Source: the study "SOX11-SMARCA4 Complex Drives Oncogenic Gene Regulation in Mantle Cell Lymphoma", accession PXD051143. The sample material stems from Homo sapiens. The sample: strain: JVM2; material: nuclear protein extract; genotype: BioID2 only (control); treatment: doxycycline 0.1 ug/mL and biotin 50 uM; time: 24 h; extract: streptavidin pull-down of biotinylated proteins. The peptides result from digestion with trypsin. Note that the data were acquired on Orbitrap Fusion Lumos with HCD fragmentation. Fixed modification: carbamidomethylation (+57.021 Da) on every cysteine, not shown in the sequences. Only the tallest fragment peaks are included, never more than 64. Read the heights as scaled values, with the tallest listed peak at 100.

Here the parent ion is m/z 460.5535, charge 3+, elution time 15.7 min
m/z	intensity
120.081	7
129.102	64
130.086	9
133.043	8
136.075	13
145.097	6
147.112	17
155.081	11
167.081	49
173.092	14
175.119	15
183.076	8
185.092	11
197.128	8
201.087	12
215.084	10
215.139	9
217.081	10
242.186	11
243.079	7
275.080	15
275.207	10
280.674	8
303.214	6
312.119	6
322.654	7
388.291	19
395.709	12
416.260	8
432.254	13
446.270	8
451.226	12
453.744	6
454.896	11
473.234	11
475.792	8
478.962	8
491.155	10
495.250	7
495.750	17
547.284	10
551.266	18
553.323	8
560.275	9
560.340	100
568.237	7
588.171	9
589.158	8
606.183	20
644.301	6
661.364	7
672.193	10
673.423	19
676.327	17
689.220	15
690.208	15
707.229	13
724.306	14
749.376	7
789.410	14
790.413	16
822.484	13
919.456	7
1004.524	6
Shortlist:
1. CNTDDTIGDLKK (secure)
Modifications: only the fixed ones
Calculated monoisotopic mass: 1378.6398 Da
Matched intensity: 42%
Bonds covered: 9 of 11
Protein: Ubiquitin-like protein 5 (UBL5, Q9BZL1)
Protein positions: 18-29
Taxon: Homo sapiens
Fragment annotation:
- 560.340: y5
- 129.102: y1-H2O
- 606.183: b5
- 388.291: y3
- 673.423: y6
- 147.112: y1
- 690.208: b6-NH3
- 275.080: b2
- 689.220: b6-H2O
- 707.229: b6
- 491.155: b4
- 275.207: y2
- 588.171: b5-H2O
- 130.086: y1-NH3
- 589.158: b5-NH3
- 133.043: a1
- 280.674: y5++
- 1004.524: y9